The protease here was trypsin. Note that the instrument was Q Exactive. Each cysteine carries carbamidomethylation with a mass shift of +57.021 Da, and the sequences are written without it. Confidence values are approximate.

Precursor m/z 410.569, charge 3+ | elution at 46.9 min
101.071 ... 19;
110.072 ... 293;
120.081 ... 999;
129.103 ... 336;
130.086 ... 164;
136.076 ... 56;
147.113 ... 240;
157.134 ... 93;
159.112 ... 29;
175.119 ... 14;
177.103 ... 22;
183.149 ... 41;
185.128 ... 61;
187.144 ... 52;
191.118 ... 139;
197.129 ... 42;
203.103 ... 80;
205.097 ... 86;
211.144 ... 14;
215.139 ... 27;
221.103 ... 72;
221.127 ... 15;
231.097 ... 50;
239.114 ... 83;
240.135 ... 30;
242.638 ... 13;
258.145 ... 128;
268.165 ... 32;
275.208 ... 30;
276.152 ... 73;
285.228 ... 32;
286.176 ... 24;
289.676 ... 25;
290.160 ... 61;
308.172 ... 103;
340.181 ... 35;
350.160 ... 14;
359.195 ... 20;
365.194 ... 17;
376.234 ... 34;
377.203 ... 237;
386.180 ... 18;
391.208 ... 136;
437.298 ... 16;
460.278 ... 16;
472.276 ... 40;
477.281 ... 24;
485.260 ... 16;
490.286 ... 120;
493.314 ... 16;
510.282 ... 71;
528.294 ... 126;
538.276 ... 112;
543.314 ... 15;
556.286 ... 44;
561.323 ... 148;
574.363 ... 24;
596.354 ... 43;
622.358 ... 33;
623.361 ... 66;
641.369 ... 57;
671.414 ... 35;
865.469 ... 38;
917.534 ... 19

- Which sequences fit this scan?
  #1 GLHTFIALTEK (confidence 0.99)

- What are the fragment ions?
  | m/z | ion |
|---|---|
| 147.113 | y1 |
| 276.152 | y2 |
| 377.203 | y3 |
| 490.286 | y4 |
| 561.323 | y5 |
| 308.172 | b3 |
| 556.286 | b5 |
| 129.103 | y1-H2O |
| 130.086 | y1-NH3 |
| 258.145 | y2-H2O |
| 359.195 | y3-H2O |
| 472.276 | y4-H2O |
| 543.314 | y5-H2O |
| 290.160 | b3-H2O |
| 391.208 | b4-H2O |
| 538.276 | b5-H2O |
| 528.294 | a5 |
| 157.134 | internal IA-CO |
| 185.128 | internal IA |
| 187.144 | internal LT-CO |
| 197.129 | internal LT-H2O |
| 203.103 | internal TE-CO |
| 215.139 | internal LT |
| 221.103 | internal HT-H2O |
| 231.097 | internal TE |
| 239.114 | internal HT |
| 268.165 | internal ALT-H2O |
| 286.176 | internal ALT |
| 386.180 | internal HTF |
| 110.072 | H immonium |
| 120.081 | F immonium |